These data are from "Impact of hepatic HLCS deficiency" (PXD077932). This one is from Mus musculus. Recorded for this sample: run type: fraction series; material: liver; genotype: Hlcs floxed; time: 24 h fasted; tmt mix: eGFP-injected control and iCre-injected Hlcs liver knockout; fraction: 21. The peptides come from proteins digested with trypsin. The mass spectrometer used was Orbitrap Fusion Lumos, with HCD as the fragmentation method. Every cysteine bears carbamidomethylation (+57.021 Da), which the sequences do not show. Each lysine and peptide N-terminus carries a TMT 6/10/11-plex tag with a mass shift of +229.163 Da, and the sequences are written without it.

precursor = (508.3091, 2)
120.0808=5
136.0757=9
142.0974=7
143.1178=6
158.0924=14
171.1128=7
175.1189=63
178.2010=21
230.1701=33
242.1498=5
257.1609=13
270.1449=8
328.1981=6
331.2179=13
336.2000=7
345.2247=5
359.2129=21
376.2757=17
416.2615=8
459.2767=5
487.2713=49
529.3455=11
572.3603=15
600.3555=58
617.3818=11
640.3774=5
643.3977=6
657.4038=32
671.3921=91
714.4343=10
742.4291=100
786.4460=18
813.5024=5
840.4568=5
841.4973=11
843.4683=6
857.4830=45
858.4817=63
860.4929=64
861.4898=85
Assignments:
mz,ion
175.1189,y1
345.2247,y3
416.2615,y4
529.3455,y5
657.4038,y6
359.2129,b1
487.2713,b2
600.3555,b3
671.3921,b4
742.4291,b5
841.4973,b6
158.0924,y1-17
257.1609,y2-17
328.1981,y3-17
640.3774,y6-17
331.2179,a1
459.2767,a2
572.3603,a3
643.3977,a4
714.4343,a5
813.5024,a6
143.1178,int(AV-28)
171.1128,int(AV)
242.1498,int(QL)
230.1701,tag ion
Candidate sequences:
  EQLAAVR | 99%
Molecular formula: C41[13C]4H79N12[15N]O13
Matched intensity: 61%
Cleavages seen: 6 of 6
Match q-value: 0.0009
Stretches of unproven order: none